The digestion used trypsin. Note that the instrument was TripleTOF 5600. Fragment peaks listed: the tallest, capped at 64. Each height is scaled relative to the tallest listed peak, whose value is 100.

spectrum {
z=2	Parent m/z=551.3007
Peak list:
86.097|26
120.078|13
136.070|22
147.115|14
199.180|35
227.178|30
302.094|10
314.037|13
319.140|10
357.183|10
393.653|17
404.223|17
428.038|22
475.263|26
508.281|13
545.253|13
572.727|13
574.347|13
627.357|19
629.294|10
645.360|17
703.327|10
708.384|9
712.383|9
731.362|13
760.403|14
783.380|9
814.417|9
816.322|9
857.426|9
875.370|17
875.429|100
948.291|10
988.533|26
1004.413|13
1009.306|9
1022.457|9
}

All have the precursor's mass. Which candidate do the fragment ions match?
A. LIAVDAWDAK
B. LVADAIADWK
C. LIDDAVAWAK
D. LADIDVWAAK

C: LIDDAVAWAK.

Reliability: 99%
What each peak is: 86.097 = imm. L/I, 147.115 = y1, 199.180 = a2, 227.178 = b2, 404.223 = y3, 475.263 = y4, 645.360 = y6, 760.403 = y7, 857.426 = y8-18, 875.429 = y8